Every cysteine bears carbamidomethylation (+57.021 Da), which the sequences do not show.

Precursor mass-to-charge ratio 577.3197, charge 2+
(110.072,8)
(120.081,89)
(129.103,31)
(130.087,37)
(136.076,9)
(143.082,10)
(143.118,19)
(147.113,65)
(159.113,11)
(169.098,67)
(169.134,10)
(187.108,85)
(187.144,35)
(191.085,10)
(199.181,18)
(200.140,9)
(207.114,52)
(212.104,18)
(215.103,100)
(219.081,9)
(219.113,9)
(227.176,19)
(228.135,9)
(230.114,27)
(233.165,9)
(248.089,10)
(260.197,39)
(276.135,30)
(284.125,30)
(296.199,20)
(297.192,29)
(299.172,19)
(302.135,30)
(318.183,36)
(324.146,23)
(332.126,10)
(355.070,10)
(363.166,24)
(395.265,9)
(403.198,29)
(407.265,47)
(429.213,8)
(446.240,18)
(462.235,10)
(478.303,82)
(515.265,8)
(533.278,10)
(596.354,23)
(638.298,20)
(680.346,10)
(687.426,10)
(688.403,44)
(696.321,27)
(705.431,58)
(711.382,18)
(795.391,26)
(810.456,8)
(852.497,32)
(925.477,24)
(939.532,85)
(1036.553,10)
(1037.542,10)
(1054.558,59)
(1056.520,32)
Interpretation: VN[Deamidated]SFQVAFLK, probability 0.99
PTMs: deamidation on N2; Molecular formula: C55H84N12O15; Calculated mass: 1152.6179 Da; Bond coverage: 8 of 9; From protein: E3 ubiquitin-protein ligase E3D (UBE3D, Q7Z6J8); Position in protein: 379-388; Precursor neutral mass: 1152.625 Da; Residues whose order the peaks leave open: Q5-V6
Labelled peaks: 147.113 (y1 +K) | 260.197 (y2 +L) | 407.265 (y3 +F) | 478.303 (y4 +A) | 705.431 (y6 +QV) | 852.497 (y7 +F) | 939.532 (y8 +S) | 1054.558 (y9 +N[Deamidated]) | 215.103 (b2 +VN[Deamidated]) | 302.135 (b3 +S) | 129.103 (y1-H2O) | 130.087 (y1-NH3) | 688.403 (y6-NH3) | 1036.553 (y9-H2O) | 284.125 (b3-H2O) | 187.108 (a2) | 200.140 (internal-QV-CO) | 219.113 (internal-AF) | 228.135 (internal-QV) | 276.135 (internal-FQ) | 299.172 (internal-QVA) | 318.183 (internal-VAF) | 363.166 (internal-SFQ) | 446.240 (internal-FQVA) | 462.235 (internal-SFQV) | 120.081 (immonium F)

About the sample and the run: Source species: Homo sapiens. Proteolysis was carried out with trypsin. Fragmentation technique: HCD.